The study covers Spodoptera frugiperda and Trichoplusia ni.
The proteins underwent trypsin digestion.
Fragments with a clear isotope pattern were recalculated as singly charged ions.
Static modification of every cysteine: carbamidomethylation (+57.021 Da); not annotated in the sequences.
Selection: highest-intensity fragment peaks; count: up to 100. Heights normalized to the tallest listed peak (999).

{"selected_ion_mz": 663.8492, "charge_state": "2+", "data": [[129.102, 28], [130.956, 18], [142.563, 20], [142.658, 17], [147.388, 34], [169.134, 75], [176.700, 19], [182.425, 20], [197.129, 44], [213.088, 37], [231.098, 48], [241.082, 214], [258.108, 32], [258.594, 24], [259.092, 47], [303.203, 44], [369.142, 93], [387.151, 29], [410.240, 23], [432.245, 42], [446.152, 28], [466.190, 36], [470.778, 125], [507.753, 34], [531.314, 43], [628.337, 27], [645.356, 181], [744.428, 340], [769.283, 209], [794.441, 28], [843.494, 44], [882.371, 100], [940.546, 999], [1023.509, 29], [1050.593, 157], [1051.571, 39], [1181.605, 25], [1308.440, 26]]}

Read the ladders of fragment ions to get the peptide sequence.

Precursor (2+) at m/z 663.8492: neutral mass 1325.684 Da.

y ions read from the C-terminal end; the starting point is water plus a proton (19.018):
y? 303.203: +284.185 = a gap, perhaps K + R
y? 432.245: +129.042 = E
y? 531.314: +99.069 = V
y? 645.356: +114.042 = N
y? 744.428: +99.072 = V
y? 843.494: +99.066 = V
y? 940.546: +97.052 = P
From the last y ion up to MH+: 386.15 = a stretch that the mass alone does not identify

Reading from the N-terminal end, the b series starts at a proton (1.007):
b2 259.092: +258.085 = perhaps E + E
b3 387.151: +128.059 = Q

The steps fix [gap 258.085]QPVVNVE[gap 284.185], where a mass stands for residues that they leave open.

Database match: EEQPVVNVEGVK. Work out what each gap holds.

Gap 258.085 -> EE (258.085)
Gap 284.185 -> GVK (284.185)
Peptide mass: 1325.683 Da (calculated).

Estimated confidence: almost certain, 99%
Explained peaks:
- 129.10: y1-H2O+
- 169.13: internal-PV-CO
- 197.13: internal-PV
- 231.10: a2+
- 241.08: b2-H2O+
- 258.11: internal-EQ
- 259.09: b2+
- 303.20: y3+
- 369.14: b3-H2O+
- 387.15: b3+
- 410.24: internal-PVVN
- 432.25: y4+
- 466.19: b4-H2O+
- 470.78: y9++
- 531.31: y5+
- 645.36: y6+
- 744.43: y7+
- 843.49: y8+
- 940.55: y9+
- 1050.59: y10-H2O+
- 1051.57: y10-NH3+